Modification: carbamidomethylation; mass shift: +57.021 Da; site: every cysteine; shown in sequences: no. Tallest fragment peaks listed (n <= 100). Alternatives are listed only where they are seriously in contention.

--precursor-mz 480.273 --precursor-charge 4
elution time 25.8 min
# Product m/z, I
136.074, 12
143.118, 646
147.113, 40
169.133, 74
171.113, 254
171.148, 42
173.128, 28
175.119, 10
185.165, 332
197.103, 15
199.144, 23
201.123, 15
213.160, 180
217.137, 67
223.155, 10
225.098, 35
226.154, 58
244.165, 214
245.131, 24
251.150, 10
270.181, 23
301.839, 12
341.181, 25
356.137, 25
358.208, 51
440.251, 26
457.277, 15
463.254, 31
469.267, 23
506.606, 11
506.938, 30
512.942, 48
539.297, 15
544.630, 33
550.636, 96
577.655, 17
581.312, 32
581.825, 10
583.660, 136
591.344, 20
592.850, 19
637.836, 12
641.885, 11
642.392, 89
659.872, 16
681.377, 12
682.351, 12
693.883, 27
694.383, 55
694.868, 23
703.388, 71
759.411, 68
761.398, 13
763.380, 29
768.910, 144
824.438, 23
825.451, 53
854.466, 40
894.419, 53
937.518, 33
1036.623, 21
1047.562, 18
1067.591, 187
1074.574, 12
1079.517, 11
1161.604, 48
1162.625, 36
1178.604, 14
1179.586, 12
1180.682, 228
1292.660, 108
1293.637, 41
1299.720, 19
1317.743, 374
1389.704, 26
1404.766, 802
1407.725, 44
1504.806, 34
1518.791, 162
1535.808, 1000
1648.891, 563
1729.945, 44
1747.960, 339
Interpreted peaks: [(147.113, "y1 +K"), (244.165, "y2 +P"), (358.208, "y3 +N"), (457.277, "y4 +V"), (642.392, "y6 +GK"), (854.466, "y8 +PD"), (1067.591, "y10 +GR"), (1180.682, "y11 +L"), (1317.743, "y12 +H"), (1404.766, "y13 +S"), (1535.808, "y14 +M"), (1648.891, "y15 +L"), (1747.960, "y16 +V"), (171.113, "b2 +AV"), (270.181, "b3 +V"), (226.154, "y2-H2O"), (341.181, "y3-NH3"), (440.251, "y4-NH3"), (1299.720, "y12-H2O"), (693.883, "y13-H2O++"), (1518.791, "y14-NH3"), (1729.945, "y16-H2O"), (143.118, "a2"), (171.148, "internal-VV-CO"), (185.165, "internal-VL-CO"), (197.103, "internal-SH-CO"), (199.144, "internal-VV"), (213.160, "internal-VL"), (217.137, "internal-LM-CO"), (223.155, "internal-HL-CO"), (225.098, "internal-SH"), (245.131, "internal-LM"), (251.150, "internal-HL"), (356.137, "internal-MSH")]
Rank 1: AVVLMSHLGRPDGKVNPK (0.99)
Mods: none; Elemental formula: C84H144N26O23S; Monoisotopic mass: 1917.0618 Da; Bond coverage: 13 of 17; Protein match: Phosphoglycerate kinase (SMACR_03048, A0A8S8ZW14); Species: Sordaria macrospora; Order not shown by the fragments: A1-V2, G9-R10, P11-D12, G13-K14

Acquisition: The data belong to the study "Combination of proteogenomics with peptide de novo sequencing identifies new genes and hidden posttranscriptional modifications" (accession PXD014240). Taxon: Sordaria macrospora. Enzymatic digestion was performed using trypsin.